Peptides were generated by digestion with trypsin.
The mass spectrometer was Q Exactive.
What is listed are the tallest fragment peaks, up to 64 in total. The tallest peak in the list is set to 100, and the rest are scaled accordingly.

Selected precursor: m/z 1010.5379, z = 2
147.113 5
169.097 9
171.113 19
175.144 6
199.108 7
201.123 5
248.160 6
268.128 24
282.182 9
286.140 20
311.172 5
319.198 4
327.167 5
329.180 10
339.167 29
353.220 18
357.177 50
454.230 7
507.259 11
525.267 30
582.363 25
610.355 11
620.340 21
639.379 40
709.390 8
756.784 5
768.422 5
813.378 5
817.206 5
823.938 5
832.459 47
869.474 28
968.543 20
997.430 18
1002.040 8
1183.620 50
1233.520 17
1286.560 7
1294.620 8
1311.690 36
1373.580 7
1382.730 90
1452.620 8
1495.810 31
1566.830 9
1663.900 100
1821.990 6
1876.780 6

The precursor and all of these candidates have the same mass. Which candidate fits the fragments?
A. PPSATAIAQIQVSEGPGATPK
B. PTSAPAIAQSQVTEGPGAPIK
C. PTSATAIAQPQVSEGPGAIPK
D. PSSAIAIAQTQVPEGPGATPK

B
Match counts for b and y ions: 9 for A, 17 for B, 10 for C and 1 for D.

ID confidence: near certain, 99%
Annotation: 147.113 [y_1] | 169.097 [int AP] | 171.113 [a_2] | 199.108 [b_2] | 201.123 [int VT] | 268.128 [b_3-H2O] | 282.182 [int PAI] | 286.140 [b_3] | 327.167 [int SAPA] | 329.180 [a_4] | 339.167 [b_4-H2O] | 353.220 [int APAI] | 357.177 [b_4] | 454.230 [b_5] | 507.259 [b_6-H2O] | 525.267 [b_6] | 582.363 [y_6] | 620.340 [b_7-H2O] | 639.379 [y_7] | 709.390 [b_8] | 768.422 [y_8] | 823.938 [y_17-NH3++] | 832.459 [y_17++] | 869.474 [y_9] | 968.543 [y_10] | 1311.690 [y_13] | 1382.730 [y_14] | 1495.810 [y_15] | 1663.900 [y_17]